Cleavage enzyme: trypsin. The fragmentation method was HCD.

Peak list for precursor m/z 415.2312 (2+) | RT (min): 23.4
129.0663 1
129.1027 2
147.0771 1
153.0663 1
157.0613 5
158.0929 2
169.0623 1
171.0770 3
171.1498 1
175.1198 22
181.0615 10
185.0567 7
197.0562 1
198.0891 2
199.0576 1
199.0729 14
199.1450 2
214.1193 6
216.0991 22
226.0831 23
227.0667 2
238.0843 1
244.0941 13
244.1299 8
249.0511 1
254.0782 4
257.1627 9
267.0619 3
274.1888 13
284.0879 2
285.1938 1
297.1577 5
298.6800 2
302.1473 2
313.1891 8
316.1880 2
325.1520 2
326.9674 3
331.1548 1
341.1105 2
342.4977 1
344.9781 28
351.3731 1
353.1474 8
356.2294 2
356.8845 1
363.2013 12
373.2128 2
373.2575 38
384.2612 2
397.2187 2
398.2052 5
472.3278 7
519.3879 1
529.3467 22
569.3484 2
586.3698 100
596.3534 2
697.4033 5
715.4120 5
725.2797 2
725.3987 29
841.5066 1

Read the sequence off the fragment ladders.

The precursor ion (m/z 415.2312, charge 2+) has a neutral mass of 828.448 Da.

In the y series, reading runs from the C-terminus and begins at water plus a proton (19.018):
y1 175.1198: +156.1020 = R
y2 274.1888: +99.0690 = V
y3 373.2575: +99.0687 = V
y4 472.3278: +99.0703 = V
y5 529.3467: +57.0189 = G
y6 586.3698: +57.0231 = G
y7 715.4120: +129.0422 = E
Gap from the last y ion to MH+: 114.04 = N

Assigned peptide NEGGVVVR, theoretical mass 828.445 Da.

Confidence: 99%
Fragment matches: y1-NH3 158.09; internal VV-CO 171.15; y1 175.12; internal VV 199.15; internal GGV 214.12; a2 216.10; b2-H2O 226.08; b2-NH3 227.07; b2 244.09; y2-NH3 257.16; y2 274.19; b3-NH3 284.09; internal GGVV 313.19; b4-NH3 341.11; y3-NH3 356.23; y3 373.26; y4 472.33; y5 529.35; y6-NH3 569.35; y6 586.37; y7-H2O 697.40; y7 715.41